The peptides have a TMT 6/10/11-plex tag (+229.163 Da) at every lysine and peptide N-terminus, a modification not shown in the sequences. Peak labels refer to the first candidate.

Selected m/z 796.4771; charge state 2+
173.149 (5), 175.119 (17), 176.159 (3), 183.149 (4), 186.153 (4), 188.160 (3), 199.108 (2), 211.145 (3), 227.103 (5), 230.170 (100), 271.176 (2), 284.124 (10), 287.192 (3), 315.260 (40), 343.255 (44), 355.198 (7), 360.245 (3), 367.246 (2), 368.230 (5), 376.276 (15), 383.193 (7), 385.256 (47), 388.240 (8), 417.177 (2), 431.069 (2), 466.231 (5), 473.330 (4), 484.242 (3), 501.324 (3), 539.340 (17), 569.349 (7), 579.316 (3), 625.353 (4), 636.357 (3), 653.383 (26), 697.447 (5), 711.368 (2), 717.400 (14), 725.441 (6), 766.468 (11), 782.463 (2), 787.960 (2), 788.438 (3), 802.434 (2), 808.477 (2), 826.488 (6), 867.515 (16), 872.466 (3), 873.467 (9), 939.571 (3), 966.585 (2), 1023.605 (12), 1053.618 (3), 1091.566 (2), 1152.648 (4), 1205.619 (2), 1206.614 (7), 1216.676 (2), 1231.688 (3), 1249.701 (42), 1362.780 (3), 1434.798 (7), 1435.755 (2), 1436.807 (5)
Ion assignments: int. PE-CO at 199.108; int. PE at 227.103; tag ion at 230.170; int. PEG at 284.124; a1 at 315.260; b1 at 343.255; y1 at 376.276; int. PEGV at 383.193; int. PEGVT at 484.242; y2 at 539.340; b3 at 569.349; y9++ at 625.353; y3-NH3 at 636.357; y3 at 653.383; a5 at 697.447; b5 at 725.441; y4 at 766.468; precursor-NH3++ at 787.960; b6-H2O at 808.477; b6 at 826.488; y5 at 867.515; b7 at 939.571; y6 at 966.585; y7 at 1023.605; b8 at 1053.618; y8 at 1152.648; b9 at 1216.676; y9-H2O at 1231.688; y9 at 1249.701
Possible sequences:
- LPEGVTINYK | 0.99
Mods: only the fixed ones
Theoretical neutral mass: 1590.9387 Da
Explained intensity: 67%
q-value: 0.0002
Species: Canis lupus
Order taken from the database: none

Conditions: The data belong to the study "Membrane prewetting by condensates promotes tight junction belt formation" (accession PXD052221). Taxon: Canis lupus familiaris. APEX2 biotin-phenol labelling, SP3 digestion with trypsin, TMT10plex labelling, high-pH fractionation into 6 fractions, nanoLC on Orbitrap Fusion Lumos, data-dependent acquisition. Digestion protease: trypsin. The instrument was Orbitrap Fusion Lumos.